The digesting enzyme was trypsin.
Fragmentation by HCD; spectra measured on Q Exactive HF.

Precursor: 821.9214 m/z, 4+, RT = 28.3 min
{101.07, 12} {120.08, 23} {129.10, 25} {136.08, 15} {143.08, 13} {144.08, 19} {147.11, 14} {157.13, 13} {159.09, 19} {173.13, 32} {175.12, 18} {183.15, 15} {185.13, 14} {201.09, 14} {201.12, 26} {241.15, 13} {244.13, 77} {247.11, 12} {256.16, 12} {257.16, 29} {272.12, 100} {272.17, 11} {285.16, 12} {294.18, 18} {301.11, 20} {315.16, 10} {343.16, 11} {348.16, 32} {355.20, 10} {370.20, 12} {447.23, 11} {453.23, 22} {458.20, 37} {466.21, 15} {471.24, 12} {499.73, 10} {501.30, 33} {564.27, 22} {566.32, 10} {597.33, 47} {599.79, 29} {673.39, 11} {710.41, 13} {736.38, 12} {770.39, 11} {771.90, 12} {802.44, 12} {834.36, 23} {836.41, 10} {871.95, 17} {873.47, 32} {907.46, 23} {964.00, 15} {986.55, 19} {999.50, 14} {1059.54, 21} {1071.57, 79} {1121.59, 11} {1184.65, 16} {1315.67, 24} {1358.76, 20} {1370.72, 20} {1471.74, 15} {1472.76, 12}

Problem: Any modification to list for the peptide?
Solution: Yes, it carries oxidation on M3.

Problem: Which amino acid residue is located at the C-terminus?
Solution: That is lysine (K).

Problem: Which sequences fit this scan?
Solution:
* TVM(ox)VTGDNPLTAAAIAAEAGVDDVLAEATPEKK | 99%

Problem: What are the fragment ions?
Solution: 129.10 -> y1-H2O | 147.11 -> y1 | 173.13 -> a2 | 201.12 -> b2 | 244.13 -> internal TAA | 256.16 -> internal AAI | 272.12 -> internal AAE | 315.16 -> internal TAAA | 343.16 -> internal AAEA | 348.16 -> b3 | 355.20 -> internal PEK | 447.23 -> b4 | 501.30 -> y4 | 673.39 -> y6 | 736.38 -> y14(2+) | 771.90 -> y15(2+) | 802.44 -> y7 | 834.36 -> b8 | 871.95 -> y17(2+) | 873.47 -> y8 | 907.46 -> y18(2+) | 964.00 -> y19(2+) | 986.55 -> y9 | 1315.67 -> y12 | 1471.74 -> b15